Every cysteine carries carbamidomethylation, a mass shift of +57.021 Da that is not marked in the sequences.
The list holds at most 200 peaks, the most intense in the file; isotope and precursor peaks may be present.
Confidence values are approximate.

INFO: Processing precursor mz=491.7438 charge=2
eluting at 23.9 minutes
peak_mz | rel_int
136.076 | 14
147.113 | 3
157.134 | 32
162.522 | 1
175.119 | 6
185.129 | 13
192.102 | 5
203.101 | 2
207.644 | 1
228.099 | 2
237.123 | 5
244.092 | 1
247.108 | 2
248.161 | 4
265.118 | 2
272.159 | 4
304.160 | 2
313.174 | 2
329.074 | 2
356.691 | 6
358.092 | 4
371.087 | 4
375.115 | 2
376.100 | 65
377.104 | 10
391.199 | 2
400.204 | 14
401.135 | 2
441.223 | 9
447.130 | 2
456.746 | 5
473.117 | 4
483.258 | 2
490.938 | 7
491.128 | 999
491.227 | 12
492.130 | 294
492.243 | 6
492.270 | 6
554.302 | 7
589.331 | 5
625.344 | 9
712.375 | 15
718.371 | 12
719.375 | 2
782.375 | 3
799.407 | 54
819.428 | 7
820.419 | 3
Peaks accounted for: 175.119 y1, 304.160 y2, 589.331 y5, 718.371 y6, 819.428 y7, 265.118 b2, 247.108 b2-H2O, 237.123 a2, 136.076 immonium Y, 719.375 y6 iso1
Proposed sequence: YTESVVER
Confidence: probable
Modifications: none; Molecular formula: C42H67N11O16; Calculated monoisotopic mass: 981.4767 Da; Precursor error: -3.7 ppm; Backbone bonds with an ion: 5 of 7; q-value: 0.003; Species: Aspergillus oryzae; Observed mass: 981.473 Da

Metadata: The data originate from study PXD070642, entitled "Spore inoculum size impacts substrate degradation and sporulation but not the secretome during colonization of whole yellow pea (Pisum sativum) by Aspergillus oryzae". The study covers Lathyrus oleraceus and Aspergillus oryzae RIB40. Sample conditions: material: aqueous extract of colonized pea; time: 7 days; medium: whole yellow pea (solid-state fermentation). Proteolysis: trypsin. The experiment used Orbitrap Exploris 480 as its mass spectrometer.